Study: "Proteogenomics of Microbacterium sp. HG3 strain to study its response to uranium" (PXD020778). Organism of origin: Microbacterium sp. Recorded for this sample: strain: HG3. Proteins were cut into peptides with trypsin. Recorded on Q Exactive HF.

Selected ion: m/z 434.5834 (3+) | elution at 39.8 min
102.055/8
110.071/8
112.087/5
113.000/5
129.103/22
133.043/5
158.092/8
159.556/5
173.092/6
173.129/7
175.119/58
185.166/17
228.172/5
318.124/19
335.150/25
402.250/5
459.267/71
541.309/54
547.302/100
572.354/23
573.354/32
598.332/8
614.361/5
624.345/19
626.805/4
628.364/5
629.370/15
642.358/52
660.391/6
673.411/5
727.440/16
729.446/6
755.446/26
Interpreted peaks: 175.119 = y1 +R, 335.150 = y2 +C[Carbamidomethyl], 547.302 = y4 +LV, 660.391 = y5 +I, 541.309 = b5, 642.358 = b6 +T, 755.446 = b7 +I, 158.092 = y1-NH3, 318.124 = y2-NH3, 624.345 = b6-H2O, 614.361 = a6, 112.087 = imm. R-NH3, 133.043 = imm. C(cam)
Call: RLVGDTILVC[Carbamidomethyl]R
P(correct): 0.99
Backbone bonds with an ion: 5 of 10
Probable co-eluting peptide: VKVTAEVIGNLR (3+, m/z 433.60): 228.172 = b2, 459.267 = y4, 572.354 = y5, 628.364 = b6, 727.440 = b7